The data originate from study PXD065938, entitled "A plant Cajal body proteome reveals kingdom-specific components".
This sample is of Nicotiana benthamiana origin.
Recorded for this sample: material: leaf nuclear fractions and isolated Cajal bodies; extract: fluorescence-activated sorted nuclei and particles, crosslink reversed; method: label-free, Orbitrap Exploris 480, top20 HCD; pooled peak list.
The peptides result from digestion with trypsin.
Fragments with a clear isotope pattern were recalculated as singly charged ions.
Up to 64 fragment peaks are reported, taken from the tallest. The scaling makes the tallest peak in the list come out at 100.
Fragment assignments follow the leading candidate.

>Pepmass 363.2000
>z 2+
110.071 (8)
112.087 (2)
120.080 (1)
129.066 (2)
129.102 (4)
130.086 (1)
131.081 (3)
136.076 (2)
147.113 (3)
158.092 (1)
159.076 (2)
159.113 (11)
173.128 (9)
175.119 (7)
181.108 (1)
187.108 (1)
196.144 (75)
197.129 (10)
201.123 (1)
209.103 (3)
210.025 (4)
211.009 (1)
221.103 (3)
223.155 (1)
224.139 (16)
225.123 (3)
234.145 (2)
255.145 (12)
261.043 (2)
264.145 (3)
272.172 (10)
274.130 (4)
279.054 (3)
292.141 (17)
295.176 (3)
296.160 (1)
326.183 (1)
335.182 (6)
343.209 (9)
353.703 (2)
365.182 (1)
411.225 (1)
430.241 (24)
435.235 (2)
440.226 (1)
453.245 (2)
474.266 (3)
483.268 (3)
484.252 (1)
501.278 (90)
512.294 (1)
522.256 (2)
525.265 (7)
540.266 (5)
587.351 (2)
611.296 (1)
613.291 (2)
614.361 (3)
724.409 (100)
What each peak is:
112.087 imm R-17
158.092 y1-17
175.119 y1
197.129 a2
225.123 b2
255.145 y2-17
272.172 y2
296.160 b3
326.183 y3-17
343.209 y3
365.182 b4-18
430.241 y4
483.268 y5-18
484.252 y5-17
501.278 y5
614.361 y6
Putative IDs:
  (-17.03)-QIASAPR [almost certain]
Formula: C31H52N10O10
Monoisotopic mass: 724.3868 Da
Error: -1.8 ppm
Matched intensity: 35%
From protein: Photosystem I iron-sulfur center (psaC, Q3C1Q3)